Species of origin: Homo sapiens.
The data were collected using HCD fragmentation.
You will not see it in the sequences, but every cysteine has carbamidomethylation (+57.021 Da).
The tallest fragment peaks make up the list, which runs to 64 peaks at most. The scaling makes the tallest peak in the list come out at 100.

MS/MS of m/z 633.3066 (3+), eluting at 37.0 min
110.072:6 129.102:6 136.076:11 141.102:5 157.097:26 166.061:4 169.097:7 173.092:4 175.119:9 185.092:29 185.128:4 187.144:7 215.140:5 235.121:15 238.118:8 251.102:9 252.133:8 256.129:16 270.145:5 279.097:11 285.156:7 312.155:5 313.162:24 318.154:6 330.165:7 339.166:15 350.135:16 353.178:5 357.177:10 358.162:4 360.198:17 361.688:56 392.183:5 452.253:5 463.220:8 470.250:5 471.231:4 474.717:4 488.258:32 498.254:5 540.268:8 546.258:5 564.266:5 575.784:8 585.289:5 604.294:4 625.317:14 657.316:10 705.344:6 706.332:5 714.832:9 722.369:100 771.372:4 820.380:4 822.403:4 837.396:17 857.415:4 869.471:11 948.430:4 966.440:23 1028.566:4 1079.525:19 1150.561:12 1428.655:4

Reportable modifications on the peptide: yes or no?
Negative.

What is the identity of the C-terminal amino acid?
R (arginine).

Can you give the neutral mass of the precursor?
Neutral mass: 1896.898 Da; formula: (m/z − 1.00728) × 3.

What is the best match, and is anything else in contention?
1. SPATLDYALEDPHQGQR, high

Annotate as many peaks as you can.
* 110.072 = imm. H
* 136.076 = imm. Y
* 141.102 = internal PA-CO
* 157.097 = a2
* 169.097 = internal PA
* 173.092 = internal AT
* 175.119 = y1
* 185.092 = b2
* 185.128 = internal AL
* 187.144 = internal TL-CO
* 215.140 = internal TL
* 235.121 = internal PH
* 238.118 = b3-H2O
* 251.102 = internal DY-CO
* 252.133 = internal PAT-H2O
* 256.129 = b3
* 270.145 = internal PAT
* 279.097 = internal DY
* 312.155 = internal TLD-H2O
* 313.162 = y5++
* 330.165 = internal TLD
* 339.166 = b4-H2O
* 350.135 = internal DYA
* 353.178 = y6-NH3++
* 357.177 = b4
* 358.162 = internal LED
* 360.198 = y3
* 361.688 = y6++
* 392.183 = internal LDY
* 452.253 = b5-H2O
* 463.220 = internal LDYA
* 470.250 = y4-H2O
* 471.231 = y4-NH3
* 474.717 = y8-H2O++
* 488.258 = y4
* 498.254 = internal PATLD
* 540.268 = y9++
* 575.784 = y10++
* 585.289 = b6
* 604.294 = y16+++
* 625.317 = y5
* 657.316 = y11++
* 705.344 = y6-NH3
* 714.832 = y12++
* 722.369 = y6
* 771.372 = y13++
* 837.396 = y7
* 857.415 = y15++
* 948.430 = y8-H2O
* 966.440 = y8
* 1079.525 = y9
* 1150.561 = y10
* 1428.655 = y12